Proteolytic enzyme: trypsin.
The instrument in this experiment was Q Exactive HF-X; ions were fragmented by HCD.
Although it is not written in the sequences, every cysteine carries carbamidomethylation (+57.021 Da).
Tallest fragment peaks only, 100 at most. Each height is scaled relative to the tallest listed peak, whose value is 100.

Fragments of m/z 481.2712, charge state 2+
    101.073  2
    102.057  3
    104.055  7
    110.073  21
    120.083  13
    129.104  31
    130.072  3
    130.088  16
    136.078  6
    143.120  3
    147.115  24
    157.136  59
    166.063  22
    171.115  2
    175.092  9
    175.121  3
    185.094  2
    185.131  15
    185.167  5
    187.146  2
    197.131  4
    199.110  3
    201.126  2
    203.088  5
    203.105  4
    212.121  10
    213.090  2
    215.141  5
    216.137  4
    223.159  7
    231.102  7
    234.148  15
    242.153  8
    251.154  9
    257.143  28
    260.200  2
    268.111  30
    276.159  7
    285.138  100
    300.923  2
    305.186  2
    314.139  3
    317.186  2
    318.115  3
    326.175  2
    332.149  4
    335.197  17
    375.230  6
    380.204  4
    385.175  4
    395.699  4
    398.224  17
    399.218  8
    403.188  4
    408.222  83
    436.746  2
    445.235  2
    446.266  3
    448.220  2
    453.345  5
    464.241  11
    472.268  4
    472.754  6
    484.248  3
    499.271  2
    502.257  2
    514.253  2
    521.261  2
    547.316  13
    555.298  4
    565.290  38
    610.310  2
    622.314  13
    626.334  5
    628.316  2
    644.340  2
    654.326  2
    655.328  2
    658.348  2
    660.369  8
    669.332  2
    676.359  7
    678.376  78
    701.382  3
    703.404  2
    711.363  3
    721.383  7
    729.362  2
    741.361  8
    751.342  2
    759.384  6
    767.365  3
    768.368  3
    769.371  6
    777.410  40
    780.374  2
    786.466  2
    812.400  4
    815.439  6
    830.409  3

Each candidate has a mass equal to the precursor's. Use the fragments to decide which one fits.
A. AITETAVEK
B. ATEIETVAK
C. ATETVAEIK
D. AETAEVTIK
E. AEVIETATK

A.

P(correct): 99%
Fragment assignments:
mz,ion
102.057,imm. E
129.104,y1-H2O
130.088,y1-NH3
147.115,y1
157.136,a2
185.131,b2
276.159,y2
314.139,TET-H2O internal
332.149,TET internal
375.230,y3
380.204,y7-H2O^2
403.188,TETA internal
436.746,y8-H2O^2
445.235,ITET internal
446.266,y4
472.268,precursor-H2O^2
472.754,precursor-NH3^2
547.316,y5
658.348,y6-H2O
676.359,y6
777.410,y7